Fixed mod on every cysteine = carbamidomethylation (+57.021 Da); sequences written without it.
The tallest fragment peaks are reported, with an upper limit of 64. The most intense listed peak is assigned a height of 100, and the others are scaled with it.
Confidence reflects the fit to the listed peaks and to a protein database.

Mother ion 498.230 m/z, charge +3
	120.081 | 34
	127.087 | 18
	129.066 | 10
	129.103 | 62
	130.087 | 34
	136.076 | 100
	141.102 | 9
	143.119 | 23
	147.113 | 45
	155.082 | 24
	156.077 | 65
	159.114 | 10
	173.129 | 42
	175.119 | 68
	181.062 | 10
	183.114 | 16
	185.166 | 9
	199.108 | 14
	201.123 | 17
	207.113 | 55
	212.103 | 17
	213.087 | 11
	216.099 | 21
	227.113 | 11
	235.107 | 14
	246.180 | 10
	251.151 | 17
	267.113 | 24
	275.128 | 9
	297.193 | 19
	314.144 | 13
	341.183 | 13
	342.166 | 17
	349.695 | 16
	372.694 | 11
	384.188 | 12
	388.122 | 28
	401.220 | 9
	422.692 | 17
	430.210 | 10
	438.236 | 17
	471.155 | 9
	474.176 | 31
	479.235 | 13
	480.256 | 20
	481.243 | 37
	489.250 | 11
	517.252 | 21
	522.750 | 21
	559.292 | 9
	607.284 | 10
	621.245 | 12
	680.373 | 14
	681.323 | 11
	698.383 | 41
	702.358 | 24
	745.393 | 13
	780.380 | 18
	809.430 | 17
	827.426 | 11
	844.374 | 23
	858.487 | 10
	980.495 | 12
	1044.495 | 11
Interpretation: IHHELNQFCSAH (99%)
PTMs: only the fixed ones
Backbone bonds with an ion: 8 of 11
From protein: Erlin-1 (ERLIN1, O75477)
Location: 122-133
Species: Homo sapiens
Measured neutral mass: 1491.668 Da
Order not fixed by the main ion series: I1-H2, H3-E4, L5-N6
Peak annotations: imm. F at 120.081; y1 at 156.077; y2 at 227.113; b2 at 251.151; y3 at 314.144; b6++ at 372.694; y4 at 474.176; b4 at 517.252; y5 at 621.245

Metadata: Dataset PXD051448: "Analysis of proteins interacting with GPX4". In terms of species, the sample is from Homo sapiens. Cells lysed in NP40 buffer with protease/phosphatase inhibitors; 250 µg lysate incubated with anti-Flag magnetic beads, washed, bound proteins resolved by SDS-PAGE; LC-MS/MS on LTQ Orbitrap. Sample details: strain: A375; material: cell lysate; genotype: overexpression of Flag-GPX4; extract: anti-Flag immunoprecipitation. The proteins underwent trypsin digestion. Mass spectrometer LTQ Orbitrap, fragmentation HCD.